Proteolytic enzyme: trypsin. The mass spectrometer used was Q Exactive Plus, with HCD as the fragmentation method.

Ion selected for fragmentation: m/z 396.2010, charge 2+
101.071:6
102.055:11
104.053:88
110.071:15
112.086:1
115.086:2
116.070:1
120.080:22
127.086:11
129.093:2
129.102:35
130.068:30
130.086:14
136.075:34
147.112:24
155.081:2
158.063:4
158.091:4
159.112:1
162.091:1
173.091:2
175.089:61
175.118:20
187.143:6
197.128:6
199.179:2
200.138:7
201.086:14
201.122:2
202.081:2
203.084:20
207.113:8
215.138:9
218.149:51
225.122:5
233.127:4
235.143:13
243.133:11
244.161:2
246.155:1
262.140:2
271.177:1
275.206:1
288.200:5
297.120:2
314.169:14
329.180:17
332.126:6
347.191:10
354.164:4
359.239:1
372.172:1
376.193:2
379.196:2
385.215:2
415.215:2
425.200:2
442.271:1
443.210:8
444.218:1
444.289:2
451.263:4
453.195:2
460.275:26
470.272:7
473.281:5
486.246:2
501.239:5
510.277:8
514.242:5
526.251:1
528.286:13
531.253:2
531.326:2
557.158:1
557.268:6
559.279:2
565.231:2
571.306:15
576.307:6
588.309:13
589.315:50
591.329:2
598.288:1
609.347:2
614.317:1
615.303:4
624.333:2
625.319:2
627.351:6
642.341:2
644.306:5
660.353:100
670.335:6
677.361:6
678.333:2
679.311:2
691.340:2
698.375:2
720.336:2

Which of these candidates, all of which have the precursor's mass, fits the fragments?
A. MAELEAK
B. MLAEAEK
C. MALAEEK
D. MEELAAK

Choice A, MAELEAK. Matched ions (b and y): 8 for A, 3 for B, 4 for C and 3 for D.

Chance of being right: 99%
Fragment matches:
* 102.055 = E immonium
* 104.053 = M immonium
* 129.102 = y1-H2O
* 130.086 = y1-NH3
* 147.112 = y1
* 173.091 = internal-AE-CO
* 175.089 = a2
* 200.138 = y2-H2O
* 201.086 = internal-AE
* 201.122 = y2-NH3
* 203.084 = b2
* 215.138 = internal-EL-CO
* 218.149 = y2
* 225.122 = internal-EL-H2O
* 243.133 = internal-EL
* 314.169 = internal-AEL
* 329.180 = y3-H2O
* 332.126 = b3
* 347.191 = y3
* 354.164 = internal-ELE-H2O
* 372.172 = internal-ELE
* 443.210 = internal-AELE
* 460.275 = y4
* 571.306 = y5-H2O
* 589.315 = y5
* 642.341 = y6-H2O
* 660.353 = y6